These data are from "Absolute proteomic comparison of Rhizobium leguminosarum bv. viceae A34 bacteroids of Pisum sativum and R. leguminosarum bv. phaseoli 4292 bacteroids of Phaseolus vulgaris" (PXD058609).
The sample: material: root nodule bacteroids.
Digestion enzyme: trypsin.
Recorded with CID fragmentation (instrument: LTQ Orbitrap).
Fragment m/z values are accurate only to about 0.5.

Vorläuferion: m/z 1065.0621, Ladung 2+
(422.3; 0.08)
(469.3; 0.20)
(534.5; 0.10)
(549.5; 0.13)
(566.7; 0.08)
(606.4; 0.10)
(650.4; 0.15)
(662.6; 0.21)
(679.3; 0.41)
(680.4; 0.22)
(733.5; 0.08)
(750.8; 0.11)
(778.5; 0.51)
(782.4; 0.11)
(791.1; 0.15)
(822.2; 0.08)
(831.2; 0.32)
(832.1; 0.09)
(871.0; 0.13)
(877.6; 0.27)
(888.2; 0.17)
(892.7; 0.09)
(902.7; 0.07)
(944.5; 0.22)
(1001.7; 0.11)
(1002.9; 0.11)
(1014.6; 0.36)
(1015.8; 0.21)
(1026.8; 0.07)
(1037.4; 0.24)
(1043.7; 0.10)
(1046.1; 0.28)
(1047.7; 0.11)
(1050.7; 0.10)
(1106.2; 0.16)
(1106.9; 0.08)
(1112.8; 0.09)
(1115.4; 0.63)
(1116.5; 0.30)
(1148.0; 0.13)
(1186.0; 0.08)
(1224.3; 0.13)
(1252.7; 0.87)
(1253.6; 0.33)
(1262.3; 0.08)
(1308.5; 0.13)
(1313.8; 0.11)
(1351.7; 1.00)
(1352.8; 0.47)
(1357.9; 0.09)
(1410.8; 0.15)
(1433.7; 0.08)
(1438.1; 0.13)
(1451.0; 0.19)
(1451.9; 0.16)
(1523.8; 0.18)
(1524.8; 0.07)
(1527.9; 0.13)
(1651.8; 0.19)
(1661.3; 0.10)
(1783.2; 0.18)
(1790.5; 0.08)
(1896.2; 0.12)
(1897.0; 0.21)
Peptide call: (pyro)-QSGVNPIVVHGGGPQIGAMLSK (prob. 0.99)
Elemental formula: C93H153N27O28S; Error: -0.1 ppm; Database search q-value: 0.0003; Neutral mass: 2128.110 Da; Order not shown by the fragments: Q1-V4, P6-I7, P14-Q15, M19-L20, S21-K22
Peak assignments:
1351.7  y14
1252.7  y13
1115.4  y12
778.5  b8
1352.8  y14 13C
679.3  b7
1014.6  b10
1253.6  y13 13C
831.2  y17²⁺
1116.5  y12 13C
877.6  b9
944.5  y9
680.4  b7 13C
469.3  b5
1451.0  y15
1651.8  b18
1523.8  b16
888.2  y18²⁺
1451.9  y15 13C
791.1  b17²⁺
1410.8  b15
549.5  y5 or y12-H2O²⁺
1896.2  b20
1001.7  y10
606.4  y6
1043.7  a11
1433.7  y15-NH3
822.2  y17-H2O²⁺
1524.8  b16 13C